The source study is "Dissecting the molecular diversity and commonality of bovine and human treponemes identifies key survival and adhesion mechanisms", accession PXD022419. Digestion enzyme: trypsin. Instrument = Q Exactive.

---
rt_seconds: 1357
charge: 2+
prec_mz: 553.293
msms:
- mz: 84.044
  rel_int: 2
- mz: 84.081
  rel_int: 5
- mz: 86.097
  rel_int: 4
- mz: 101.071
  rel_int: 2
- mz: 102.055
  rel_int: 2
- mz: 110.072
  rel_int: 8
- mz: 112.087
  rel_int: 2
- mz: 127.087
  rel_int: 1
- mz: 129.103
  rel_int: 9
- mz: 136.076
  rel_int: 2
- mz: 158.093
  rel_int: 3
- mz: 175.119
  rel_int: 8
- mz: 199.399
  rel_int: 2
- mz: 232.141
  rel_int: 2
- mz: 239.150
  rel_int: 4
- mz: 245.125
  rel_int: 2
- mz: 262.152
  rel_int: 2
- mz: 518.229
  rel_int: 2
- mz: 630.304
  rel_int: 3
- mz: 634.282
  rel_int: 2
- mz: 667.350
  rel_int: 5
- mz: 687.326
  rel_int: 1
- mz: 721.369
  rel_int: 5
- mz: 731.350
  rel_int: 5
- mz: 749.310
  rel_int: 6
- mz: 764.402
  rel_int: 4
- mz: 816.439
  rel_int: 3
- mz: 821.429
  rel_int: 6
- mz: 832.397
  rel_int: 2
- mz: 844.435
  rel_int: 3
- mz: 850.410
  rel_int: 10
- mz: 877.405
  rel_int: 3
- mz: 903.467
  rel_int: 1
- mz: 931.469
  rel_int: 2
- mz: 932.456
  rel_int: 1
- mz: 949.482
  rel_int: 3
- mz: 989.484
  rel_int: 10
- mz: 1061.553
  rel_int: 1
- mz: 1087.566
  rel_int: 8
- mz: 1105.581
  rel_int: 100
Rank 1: VRENMTLSR
Estimated probability: 99%
Monoisotopic mass: 1104.5710 Da; Bond coverage: 6 of 8; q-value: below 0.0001; From protein: Elongation factor Ts (tsf, A0A0B7GS02); Location: 122-130; Measured neutral mass: 1104.571 Da; Stretches of unproven order: V1-R2, N4-M5
Peak labels: p (1105.581), y(7) (850.410), y(8)-NH3 (989.484), y(1) (175.119), b(6) (731.350), y(6) (721.369), b(2)-NH3 (239.150), immonium L/I (86.097), a(7) (816.439), y(1)-NH3 (158.093), b(7) (844.435), b(5) (630.304), y(7)-H2O (832.397), b(8) (931.469), y(2) (262.152), immonium R-NH3 (112.087), y(2)-NH3 (245.125), immonium E (102.055), immonium E-H2O (84.044)